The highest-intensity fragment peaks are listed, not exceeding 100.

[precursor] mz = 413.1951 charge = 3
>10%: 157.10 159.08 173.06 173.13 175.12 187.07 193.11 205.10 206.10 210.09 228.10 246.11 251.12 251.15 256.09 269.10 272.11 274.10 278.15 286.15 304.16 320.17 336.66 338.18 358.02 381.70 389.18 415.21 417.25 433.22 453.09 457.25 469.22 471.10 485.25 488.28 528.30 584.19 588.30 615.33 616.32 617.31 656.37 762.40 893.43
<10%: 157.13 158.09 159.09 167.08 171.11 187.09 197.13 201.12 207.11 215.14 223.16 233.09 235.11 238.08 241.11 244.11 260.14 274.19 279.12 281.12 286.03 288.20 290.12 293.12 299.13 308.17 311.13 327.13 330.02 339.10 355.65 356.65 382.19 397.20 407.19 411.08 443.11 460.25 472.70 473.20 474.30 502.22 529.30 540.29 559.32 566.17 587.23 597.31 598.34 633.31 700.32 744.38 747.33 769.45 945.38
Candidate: ADGTMFSLHMK [0.99]
Calculated monoisotopic mass: 1236.5631 Da; Share of listed intensity explained: 46%; Protein match: Isocitrate dehydrogenase [NADP] (icd, Q5LKR6); Location: 250-260; Species: Ruegeria pomeroyi; Precursor neutral mass: 1236.563 Da
Fragment annotation: 159.08: a2, 187.07: b2, 256.09: int DGT-H2O, 260.14: y2-H2O, 272.11: int GTM-H2O, 274.10: int DGT, 278.15: y2, 290.12: int GTM, 308.17: y5(2+), 320.17: int SLH-H2O, 327.13: b4-H2O, 338.18: int SLH, 381.70: y6(2+), 382.19: int LHM, 397.20: y3-H2O, 407.19: prec-H2O(3+), 415.21: y3, 469.22: int SLHM, 485.25: int FSLH, 528.30: y4, 597.31: y5-H2O, 615.33: y5, 744.38: y6-H2O, 762.40: y6, 893.43: y7

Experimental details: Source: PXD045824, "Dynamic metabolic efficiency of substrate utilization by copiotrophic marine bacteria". Species in the dataset: Alteromonas macleodii and Ruegeria pomeroyi DSS-3. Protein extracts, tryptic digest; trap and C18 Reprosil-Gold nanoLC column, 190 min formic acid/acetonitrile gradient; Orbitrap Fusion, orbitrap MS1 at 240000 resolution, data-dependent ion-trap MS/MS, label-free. Sample details: strain: DSS-3; material: cells; medium: acetate. Digestion enzyme: trypsin. The spectra were recorded on Orbitrap Fusion.